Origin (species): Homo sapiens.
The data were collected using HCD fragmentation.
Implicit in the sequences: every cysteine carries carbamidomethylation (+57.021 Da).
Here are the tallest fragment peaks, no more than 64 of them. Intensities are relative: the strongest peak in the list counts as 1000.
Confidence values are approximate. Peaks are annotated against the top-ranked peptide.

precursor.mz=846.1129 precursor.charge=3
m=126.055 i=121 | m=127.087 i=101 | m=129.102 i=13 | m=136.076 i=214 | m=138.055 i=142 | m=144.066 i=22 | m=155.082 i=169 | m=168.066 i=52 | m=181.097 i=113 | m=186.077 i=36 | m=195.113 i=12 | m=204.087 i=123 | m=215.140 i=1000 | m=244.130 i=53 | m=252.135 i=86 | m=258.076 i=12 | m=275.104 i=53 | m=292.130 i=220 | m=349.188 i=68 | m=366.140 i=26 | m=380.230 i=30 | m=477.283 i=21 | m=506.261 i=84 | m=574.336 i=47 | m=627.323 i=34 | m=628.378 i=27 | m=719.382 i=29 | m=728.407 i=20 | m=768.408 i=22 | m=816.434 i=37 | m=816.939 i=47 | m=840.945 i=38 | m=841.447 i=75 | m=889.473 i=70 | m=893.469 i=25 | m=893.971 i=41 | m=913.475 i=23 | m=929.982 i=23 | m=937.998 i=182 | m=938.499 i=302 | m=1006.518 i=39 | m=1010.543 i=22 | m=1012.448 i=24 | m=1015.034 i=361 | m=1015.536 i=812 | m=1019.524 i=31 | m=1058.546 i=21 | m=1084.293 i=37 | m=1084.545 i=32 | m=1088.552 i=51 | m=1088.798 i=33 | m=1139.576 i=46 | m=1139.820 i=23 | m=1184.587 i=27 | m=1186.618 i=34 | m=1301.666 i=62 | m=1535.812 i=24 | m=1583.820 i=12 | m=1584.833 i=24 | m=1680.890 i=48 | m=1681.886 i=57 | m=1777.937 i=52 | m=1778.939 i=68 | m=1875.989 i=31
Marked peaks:
y13	1301.666
y16 +PGQ	1583.820
y21^2+	1015.034
b2 +PG	155.082
y1-H2O	129.102
y21-NH3^2+	1006.518
b25-H2O^2+	1186.618
a2	127.087
y21^2+ 13C	1015.536
Call: PGQPKGPPPPPGQPQNGGQPPPGQPK - low; else TAAYVNAIEKVFKVYNEAGVTFT isolated at M+1 - very low
Observed mass: 2535.317 Da